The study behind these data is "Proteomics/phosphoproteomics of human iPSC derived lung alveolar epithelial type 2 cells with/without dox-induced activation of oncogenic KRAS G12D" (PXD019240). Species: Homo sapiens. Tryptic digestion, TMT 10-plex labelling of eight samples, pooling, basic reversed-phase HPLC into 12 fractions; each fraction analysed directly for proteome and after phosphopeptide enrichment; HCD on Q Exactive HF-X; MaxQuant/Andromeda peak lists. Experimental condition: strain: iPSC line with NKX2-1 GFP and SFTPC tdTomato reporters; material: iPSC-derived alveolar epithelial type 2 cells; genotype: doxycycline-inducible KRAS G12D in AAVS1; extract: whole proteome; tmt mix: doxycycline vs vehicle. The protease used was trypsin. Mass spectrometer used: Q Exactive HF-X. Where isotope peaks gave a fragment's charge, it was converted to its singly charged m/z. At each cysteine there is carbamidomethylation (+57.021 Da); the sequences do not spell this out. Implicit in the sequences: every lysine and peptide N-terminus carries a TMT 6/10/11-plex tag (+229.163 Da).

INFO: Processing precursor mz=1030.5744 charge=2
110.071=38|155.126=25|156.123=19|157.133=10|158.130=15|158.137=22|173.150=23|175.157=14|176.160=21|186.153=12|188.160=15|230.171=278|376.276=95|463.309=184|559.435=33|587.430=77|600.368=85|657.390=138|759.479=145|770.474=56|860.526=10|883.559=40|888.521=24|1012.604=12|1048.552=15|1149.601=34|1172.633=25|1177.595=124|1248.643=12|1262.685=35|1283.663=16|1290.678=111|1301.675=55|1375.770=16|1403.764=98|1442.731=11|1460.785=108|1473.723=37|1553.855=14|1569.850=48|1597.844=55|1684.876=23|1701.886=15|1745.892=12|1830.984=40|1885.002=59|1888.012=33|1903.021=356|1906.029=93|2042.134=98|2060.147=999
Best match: KGDECELLGHSK (prob. 0.99)
Modified residues: only the fixed ones | Molecular formula: C80[13C]12H153N20[15N]3O27S | Calculated monoisotopic mass: 2059.1341 Da | Backbone bonds with an ion: 10 of 11 | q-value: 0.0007 | Observed mass: 2059.134 Da
Ion assignments:
ion	m/z
H immonium	110.071
tag ion	230.171
y1	376.276
y2	463.309
a1	559.435
b1	587.430
y3	600.368
y4	657.390
b3	759.479
y5	770.474
a4	860.526
y6	883.559
b4	888.521
y7	1012.604
b5	1048.552
a6	1149.601
y8	1172.633
b6	1177.595
a7	1262.685
y9-18	1283.663
b7	1290.678
y9	1301.675
a8	1375.770
b8	1403.764
b9	1460.785
y11	1473.723
a10	1569.850
b10	1597.844
b11	1684.876
precursor	2060.147